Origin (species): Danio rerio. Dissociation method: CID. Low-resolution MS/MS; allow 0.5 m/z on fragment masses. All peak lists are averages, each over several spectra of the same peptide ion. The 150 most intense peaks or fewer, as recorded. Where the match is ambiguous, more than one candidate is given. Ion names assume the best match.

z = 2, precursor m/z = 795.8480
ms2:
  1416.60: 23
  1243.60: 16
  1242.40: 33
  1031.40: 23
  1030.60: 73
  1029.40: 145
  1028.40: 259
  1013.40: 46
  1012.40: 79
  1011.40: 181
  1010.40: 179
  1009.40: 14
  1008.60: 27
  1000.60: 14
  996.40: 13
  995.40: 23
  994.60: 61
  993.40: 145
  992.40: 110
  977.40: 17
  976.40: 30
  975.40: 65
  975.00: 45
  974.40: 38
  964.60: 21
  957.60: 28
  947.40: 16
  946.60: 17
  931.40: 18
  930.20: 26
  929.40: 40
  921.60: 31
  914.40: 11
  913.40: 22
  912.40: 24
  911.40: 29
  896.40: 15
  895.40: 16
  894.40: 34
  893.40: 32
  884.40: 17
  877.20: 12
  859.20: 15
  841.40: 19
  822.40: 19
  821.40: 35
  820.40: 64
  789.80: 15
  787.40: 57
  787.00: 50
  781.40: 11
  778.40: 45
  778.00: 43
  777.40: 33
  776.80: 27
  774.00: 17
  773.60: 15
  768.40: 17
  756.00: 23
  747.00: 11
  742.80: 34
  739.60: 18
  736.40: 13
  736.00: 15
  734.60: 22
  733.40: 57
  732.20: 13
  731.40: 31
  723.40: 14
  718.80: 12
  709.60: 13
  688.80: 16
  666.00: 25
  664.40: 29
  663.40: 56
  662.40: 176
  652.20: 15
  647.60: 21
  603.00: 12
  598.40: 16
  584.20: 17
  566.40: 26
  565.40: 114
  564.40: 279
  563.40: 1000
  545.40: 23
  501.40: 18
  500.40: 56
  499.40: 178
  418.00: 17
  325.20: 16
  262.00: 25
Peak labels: 563.40 is y5; 564.40 is y5 13C; 662.40 is y6; 663.40 is y6 13C; 733.40 is y7; 734.60 is y7 13C; 787.00 is p-H2O++; 820.40 is y8; 821.40 is y8 13C; 911.40 is b9-H2O; 921.60 is y9; 929.40 is b9; 1008.60 is y10; 1009.40 is y10 13C; 1010.40 is b10-H2O; 1011.40 is b10-NH3; 1012.40 is b10-NH3 13C; 1028.40 is b10; 1029.40 is b10 13C; 1416.60 is b14
Interpretation: NFSSM(ox)STSAVPM(ox)GSR
Certainty: confident, 99%
Runners-up: none found
Modifications: oxidation on M5 and oxidation on M12 | Share of listed intensity explained: 55% | Backbone bonds with an ion: 7 of 14